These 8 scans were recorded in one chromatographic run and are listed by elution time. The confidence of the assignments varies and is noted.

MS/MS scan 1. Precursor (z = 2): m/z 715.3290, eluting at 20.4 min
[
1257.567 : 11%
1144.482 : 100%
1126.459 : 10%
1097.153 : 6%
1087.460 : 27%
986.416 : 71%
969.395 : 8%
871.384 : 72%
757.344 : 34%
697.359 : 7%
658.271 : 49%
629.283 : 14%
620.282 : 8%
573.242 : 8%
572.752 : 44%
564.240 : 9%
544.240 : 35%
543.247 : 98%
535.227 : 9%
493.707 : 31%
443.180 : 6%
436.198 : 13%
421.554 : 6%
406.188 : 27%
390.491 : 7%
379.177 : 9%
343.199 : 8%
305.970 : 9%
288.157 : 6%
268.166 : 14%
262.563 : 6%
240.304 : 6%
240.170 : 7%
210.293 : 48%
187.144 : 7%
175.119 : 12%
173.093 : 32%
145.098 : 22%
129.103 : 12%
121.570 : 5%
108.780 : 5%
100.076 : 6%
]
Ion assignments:
m/z 175.119: y1 +R
m/z 406.188: y3 +C[Carbamidomethyl]A
m/z 543.247: y4 +H
m/z 658.271: y5 +D
m/z 757.344: y6 +V
m/z 379.177: y6(2+)
m/z 871.384: y7 +N
m/z 436.198: y7(2+)
m/z 986.416: y8 +N[Deamidated]
m/z 493.707: y8(2+)
m/z 1087.460: y9 +T
m/z 544.240: y9(2+)
m/z 1144.482: y10 +G
m/z 572.752: y10(2+)
m/z 1257.567: y11 +I
m/z 629.283: y11(2+)
m/z 173.093: b2 +AT
m/z 343.199: b4 +IG
m/z 969.395: y8-NH3
m/z 535.227: y9-H2O(2+)
m/z 1126.459: y10-H2O
m/z 564.240: y10-NH3(2+)
m/z 620.282: y11-H2O(2+)
m/z 268.166: b3-H2O
m/z 145.098: a2
Leading candidate: ATIGTN[Deamidated]NVDHC[Carbamidomethyl]AR - firm, 99%

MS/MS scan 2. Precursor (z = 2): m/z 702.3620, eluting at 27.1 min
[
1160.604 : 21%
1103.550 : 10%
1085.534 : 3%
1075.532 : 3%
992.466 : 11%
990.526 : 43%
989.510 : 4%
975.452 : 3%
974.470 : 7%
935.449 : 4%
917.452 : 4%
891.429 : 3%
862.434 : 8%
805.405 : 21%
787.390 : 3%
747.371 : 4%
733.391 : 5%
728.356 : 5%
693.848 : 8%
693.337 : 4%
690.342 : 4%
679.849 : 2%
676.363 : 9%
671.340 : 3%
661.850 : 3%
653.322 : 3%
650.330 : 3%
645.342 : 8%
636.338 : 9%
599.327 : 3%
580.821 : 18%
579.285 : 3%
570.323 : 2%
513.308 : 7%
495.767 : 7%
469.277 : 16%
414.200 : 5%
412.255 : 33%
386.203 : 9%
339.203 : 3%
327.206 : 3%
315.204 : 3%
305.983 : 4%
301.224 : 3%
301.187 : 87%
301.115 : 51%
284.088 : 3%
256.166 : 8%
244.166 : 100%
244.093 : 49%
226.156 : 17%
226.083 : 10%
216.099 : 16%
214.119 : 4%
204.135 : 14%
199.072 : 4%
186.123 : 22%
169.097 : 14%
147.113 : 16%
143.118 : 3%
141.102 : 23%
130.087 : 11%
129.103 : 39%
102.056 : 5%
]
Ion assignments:
m/z 147.113: y1 +K
m/z 244.166: y2 +P
m/z 315.204: y3 +A
m/z 412.255: y4 +P
m/z 513.308: y5 +T
m/z 676.363: y6 +Y
m/z 805.405: y7 +E
m/z 990.526: y8 +K[Carbamidomethyl]
m/z 495.767: y8(2+)
m/z 580.821: y10(2+) +GI
m/z 645.342: y11(2+) +E
m/z 244.093: b2 +NE
m/z 301.115: b3 +G
m/z 414.200: b4 +I
m/z 728.356: b6 +K[Carbamidomethyl]E
m/z 891.429: b7 +Y
m/z 992.466: b8 +T
m/z 129.103: y1-H2O
m/z 130.087: y1-NH3
m/z 226.156: y2-H2O
m/z 787.390: y7-H2O
m/z 636.338: y11-H2O(2+)
m/z 226.083: b2-H2O
m/z 284.088: b3-NH3
m/z 974.470: b8-H2O
m/z 975.452: b8-NH3
m/z 216.099: a2
m/z 386.203: a4
m/z 693.848: precursor-NH3(2+)
m/z 141.102: internal PA-CO
m/z 169.097: internal PA
m/z 102.056: Imm-E
Leading candidate: NEGIK[Carbamidomethyl]EYTPAPK - fair, 70% / none of these - speculative, 30%

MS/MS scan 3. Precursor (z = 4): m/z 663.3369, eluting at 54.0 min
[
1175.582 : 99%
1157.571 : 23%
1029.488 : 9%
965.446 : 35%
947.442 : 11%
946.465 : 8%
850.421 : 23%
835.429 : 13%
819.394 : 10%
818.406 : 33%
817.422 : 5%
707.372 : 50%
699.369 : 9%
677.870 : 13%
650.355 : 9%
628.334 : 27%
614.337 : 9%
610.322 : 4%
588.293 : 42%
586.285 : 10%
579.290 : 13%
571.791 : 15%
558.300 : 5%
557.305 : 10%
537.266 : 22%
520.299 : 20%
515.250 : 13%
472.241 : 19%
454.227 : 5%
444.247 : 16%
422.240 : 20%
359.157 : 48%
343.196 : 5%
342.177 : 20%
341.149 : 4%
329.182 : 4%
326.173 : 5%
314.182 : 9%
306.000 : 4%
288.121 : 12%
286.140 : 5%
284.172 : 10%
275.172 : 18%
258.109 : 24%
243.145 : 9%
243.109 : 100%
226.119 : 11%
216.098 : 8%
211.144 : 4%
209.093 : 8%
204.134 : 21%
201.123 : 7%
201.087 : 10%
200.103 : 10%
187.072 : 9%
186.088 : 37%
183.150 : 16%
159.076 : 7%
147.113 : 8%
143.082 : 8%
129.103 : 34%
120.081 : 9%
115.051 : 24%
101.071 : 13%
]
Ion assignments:
m/z 147.113: y1 +K
m/z 204.134: y2 +G
m/z 275.172: y3 +A
m/z 422.240: y4 +F
m/z 537.266: y5 +D
m/z 650.355: y6 +L
m/z 707.372: y7 +G
m/z 835.429: y8 +Q
m/z 243.145: b2 +NK
m/z 557.305: b5 +TNV
m/z 1029.488: b9
m/z 515.250: b9(2+)
m/z 571.791: b10(2+) +I
m/z 628.334: b11(2+) +L
m/z 677.870: b12(2+) +V
m/z 129.103: y1-H2O
m/z 817.422: y8-H2O
m/z 818.406: y8-NH3
m/z 946.465: y9-H2O
m/z 947.442: y9-NH3
m/z 226.119: b2-NH3
m/z 286.140: internal GLD
m/z 359.157: internal KDD
m/z 472.241: internal KDDI
m/z 101.071: Imm-Q
m/z 120.081: Imm-F
Leading candidate: NKTNVNKDDILVTSGSQ[Deamidated]QGLDFAGK - fair, 65% / NKTNVNKDDILVTSGSQQGLDFAGK isolated at M+1 - speculative, 25%
A deamidated peptide is hard to tell from a heavier isotope of the unmodified one.

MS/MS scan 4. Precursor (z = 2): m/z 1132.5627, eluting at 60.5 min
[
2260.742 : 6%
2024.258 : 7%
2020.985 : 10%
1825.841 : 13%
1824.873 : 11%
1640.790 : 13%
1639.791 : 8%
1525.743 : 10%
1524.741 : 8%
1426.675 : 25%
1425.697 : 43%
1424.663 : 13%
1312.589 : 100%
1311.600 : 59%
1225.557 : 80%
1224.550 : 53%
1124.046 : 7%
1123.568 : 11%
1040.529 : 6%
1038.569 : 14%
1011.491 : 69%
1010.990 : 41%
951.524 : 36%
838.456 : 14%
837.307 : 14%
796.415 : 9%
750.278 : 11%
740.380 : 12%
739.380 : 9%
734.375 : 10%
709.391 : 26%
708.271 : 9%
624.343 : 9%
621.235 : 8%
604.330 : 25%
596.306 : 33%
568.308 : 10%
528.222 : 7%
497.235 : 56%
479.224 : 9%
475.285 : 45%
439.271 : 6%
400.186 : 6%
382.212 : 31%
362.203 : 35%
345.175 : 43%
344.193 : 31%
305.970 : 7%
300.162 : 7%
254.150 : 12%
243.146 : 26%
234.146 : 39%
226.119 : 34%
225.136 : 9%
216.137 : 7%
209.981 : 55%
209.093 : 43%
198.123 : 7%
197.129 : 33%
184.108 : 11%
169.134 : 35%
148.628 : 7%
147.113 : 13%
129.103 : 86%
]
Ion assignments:
m/z 147.113: y1 +K
m/z 234.146: y2 +S
m/z 362.203: y3 +Q
m/z 475.285: y4 +I
m/z 604.330: y5 +E
m/z 1224.550: y10
m/z 1311.600: y11 +S
m/z 1424.663: y12 +I
m/z 243.146: b2 +NK
m/z 439.271: b4 +PV
m/z 624.343: b6 +GQ
m/z 739.380: b7 +D
m/z 838.456: b8 +V
m/z 951.524: b9 +I
m/z 1038.569: b10 +S
m/z 568.308: b11(2+) +P
m/z 129.103: y1-H2O
m/z 216.137: y2-H2O
m/z 344.193: y3-H2O
m/z 345.175: y3-NH3
m/z 225.136: b2-H2O
m/z 226.119: b2-NH3
m/z 1640.790: b15-H2O
m/z 254.150: internal PVG
m/z 382.212: internal PVGQ
m/z 400.186: internal VGQD
m/z 497.235: internal PVGQD
m/z 596.306: internal PVGQDV
m/z 621.235: internal PSC[Carbamidomethyl]FE
m/z 750.278: internal PSC[Carbamidomethyl]FEE
m/z 740.380: b7 13C
m/z 1225.557: y10 13C
Leading candidate: NKPVGQDVISPSC[Carbamidomethyl]FEEIQSK isolated at M+2 - firm, 99%

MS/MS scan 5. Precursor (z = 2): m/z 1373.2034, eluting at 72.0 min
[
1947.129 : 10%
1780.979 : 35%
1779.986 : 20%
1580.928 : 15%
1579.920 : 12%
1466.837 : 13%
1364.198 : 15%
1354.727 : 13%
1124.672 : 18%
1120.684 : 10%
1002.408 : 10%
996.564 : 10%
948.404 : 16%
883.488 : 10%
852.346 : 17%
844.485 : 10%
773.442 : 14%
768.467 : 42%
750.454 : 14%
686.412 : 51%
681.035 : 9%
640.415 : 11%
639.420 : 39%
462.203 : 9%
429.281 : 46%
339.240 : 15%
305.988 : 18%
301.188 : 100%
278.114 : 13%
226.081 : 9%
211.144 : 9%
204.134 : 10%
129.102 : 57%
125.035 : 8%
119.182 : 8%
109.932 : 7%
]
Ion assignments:
m/z 204.134: y2 +GK
m/z 301.188: y3 +P
m/z 429.281: y4 +K
m/z 639.420: y6 +PI
m/z 768.467: y7 +E
m/z 883.488: y8 +D
m/z 996.564: y9 +L
m/z 1124.672: y10 +K
m/z 1466.837: y13 +NDI
m/z 1579.920: y14 +L
m/z 1779.986: y16 +AE
m/z 278.114: b2 +YN
m/z 852.346: b7
m/z 129.102: y1-H2O
m/z 750.454: y7-H2O
m/z 462.203: b4-H2O
m/z 948.404: b8-NH3
m/z 1364.198: precursor-NH3(2+)
m/z 211.144: internal PI
m/z 339.240: internal PIK
m/z 1580.928: y14 13C
m/z 1780.979: y16 13C
Leading candidate: YNTTENEIAELNDIKLDEPIKPGK isolated at M+1 - firm, 99%

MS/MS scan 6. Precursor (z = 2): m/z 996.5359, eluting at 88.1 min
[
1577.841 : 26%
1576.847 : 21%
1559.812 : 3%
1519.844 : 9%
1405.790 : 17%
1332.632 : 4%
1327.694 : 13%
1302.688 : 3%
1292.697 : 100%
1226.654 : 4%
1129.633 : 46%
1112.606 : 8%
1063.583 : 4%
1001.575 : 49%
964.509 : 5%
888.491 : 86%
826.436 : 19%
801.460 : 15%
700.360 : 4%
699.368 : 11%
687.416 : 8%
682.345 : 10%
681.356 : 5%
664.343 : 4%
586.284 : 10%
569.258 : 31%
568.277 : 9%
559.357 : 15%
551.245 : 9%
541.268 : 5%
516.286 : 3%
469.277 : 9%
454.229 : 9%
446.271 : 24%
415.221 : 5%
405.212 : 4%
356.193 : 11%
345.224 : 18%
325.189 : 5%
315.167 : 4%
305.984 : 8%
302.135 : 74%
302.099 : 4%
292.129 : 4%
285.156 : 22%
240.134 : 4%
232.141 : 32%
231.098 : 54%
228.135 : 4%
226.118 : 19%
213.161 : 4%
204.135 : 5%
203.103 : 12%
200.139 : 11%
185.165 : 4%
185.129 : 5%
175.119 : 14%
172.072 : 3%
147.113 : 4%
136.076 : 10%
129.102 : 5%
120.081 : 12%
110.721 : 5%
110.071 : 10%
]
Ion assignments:
m/z 175.119: y1 +R
m/z 232.141: y2 +G
m/z 345.224: y3 +L
m/z 446.271: y4 +T
m/z 559.357: y5 +L
m/z 687.416: y6 +Q
m/z 801.460: y7 +N
m/z 888.491: y8 +S
m/z 1001.575: y9 +I
m/z 1129.633: y10 +Q
m/z 1292.697: y11 +Y
m/z 1405.790: y12 +I
m/z 1576.847: y14 +GN
m/z 231.098: b2 +TE
m/z 302.135: b3 +A
m/z 415.221: b4 +L
m/z 586.284: b6 +GN
m/z 699.368: b7 +I
m/z 1112.606: y10-NH3
m/z 1559.812: y14-NH3
m/z 454.229: b5-H2O
m/z 568.277: b6-H2O
m/z 569.258: b6-NH3
m/z 681.356: b7-H2O
m/z 682.345: b7-NH3
m/z 203.103: a2
m/z 172.072: internal GN
m/z 185.129: internal AL
m/z 200.139: internal NI-CO
m/z 228.135: internal NI
m/z 285.156: internal LGN
m/z 292.129: internal YQ
m/z 315.167: internal ISN
m/z 356.193: internal NQL
m/z 405.212: internal IYQ
m/z 136.076: Imm-Y
m/z 1577.841: y14 13C
Leading candidate: TEALGNIYQISNQLTLGR isolated at M+1 - firm, 99%

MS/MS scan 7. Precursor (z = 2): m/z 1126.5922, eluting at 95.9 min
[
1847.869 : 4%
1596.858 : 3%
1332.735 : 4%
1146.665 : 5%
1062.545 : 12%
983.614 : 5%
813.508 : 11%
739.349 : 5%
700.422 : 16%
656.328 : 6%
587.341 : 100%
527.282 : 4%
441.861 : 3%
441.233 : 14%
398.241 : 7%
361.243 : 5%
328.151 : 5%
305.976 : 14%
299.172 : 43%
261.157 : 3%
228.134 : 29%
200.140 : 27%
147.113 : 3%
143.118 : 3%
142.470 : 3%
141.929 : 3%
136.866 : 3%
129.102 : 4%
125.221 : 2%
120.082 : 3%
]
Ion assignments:
m/z 147.113: y1 +K
m/z 361.243: y3 +TI
m/z 587.341: y5 +PE
m/z 700.422: y6 +I
m/z 813.508: y7 +L
m/z 983.614: y9 +AV
m/z 1146.665: y10 +Y
m/z 1332.735: y12 +AD
m/z 1596.858: y14 +TY
m/z 228.134: b2 +[Carbamidomethyl]-GL
m/z 299.172: b3 +A
m/z 398.241: b4 +V
m/z 527.282: b5 +E
m/z 656.328: b6 +E
m/z 129.102: y1-H2O
m/z 200.140: a2
m/z 328.151: internal PET
m/z 441.233: internal IPET
Leading candidate: [Carbamidomethyl]-GLAVEETYADYAVLIPETIK - fair, 75% / none of these - speculative, 25%

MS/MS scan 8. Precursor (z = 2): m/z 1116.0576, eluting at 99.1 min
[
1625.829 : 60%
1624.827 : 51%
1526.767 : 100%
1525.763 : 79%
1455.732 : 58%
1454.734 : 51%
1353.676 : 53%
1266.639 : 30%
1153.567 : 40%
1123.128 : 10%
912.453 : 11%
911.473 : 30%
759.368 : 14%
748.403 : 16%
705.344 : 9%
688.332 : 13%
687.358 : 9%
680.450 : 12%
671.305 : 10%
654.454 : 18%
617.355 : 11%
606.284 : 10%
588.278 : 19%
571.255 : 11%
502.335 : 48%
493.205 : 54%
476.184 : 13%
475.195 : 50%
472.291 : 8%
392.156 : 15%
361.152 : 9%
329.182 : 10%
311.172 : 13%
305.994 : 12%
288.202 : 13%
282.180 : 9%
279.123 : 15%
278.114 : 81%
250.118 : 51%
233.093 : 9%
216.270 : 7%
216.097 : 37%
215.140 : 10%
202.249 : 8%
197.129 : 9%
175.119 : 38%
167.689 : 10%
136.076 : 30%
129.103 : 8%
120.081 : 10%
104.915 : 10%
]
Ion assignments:
m/z 175.119: y1 +R
m/z 288.202: y2 +L
m/z 502.335: y4 +TI
m/z 617.355: y5 +D
m/z 748.403: y6 +M
m/z 911.473: y7 +Y
m/z 1153.567: y9 +NQ
m/z 1266.639: y10 +L
m/z 1353.676: y11 +S
m/z 1454.734: y12 +T
m/z 1525.763: y13 +A
m/z 1624.827: y14 +V
m/z 278.114: b2 +NY
m/z 392.156: b3 +N
m/z 493.205: b4 +T
m/z 606.284: b5 +L
m/z 705.344: b6 +V
m/z 475.195: b4-H2O
m/z 476.184: b4-NH3
m/z 588.278: b5-H2O
m/z 687.358: b6-H2O
m/z 688.332: b6-NH3
m/z 759.368: b7-NH3
m/z 250.118: a2
m/z 197.129: internal TL-H2O
m/z 215.140: internal TL
m/z 216.097: internal NT
m/z 311.172: internal NTL-H2O
m/z 329.182: internal NTL
m/z 136.076: Imm-Y
m/z 1455.732: y12 13C
m/z 1526.767: y13 13C
m/z 1625.829: y14 13C
Leading candidate: NYNTLVATSLNQYMDTILR isolated at M+1 - firm, 99%

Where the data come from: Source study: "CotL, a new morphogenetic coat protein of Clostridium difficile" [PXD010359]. Taxonomy: Clostridioides difficile 630. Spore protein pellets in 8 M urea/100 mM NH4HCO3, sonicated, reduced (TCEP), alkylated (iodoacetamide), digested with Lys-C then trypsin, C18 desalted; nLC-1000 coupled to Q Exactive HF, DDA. The sample: strain: 630; material: spores; extract: total spore proteins, urea 8 M. The digest was prepared with trypsin. Mass spectrometer: Q Exactive HF. Fragmentation method: HCD.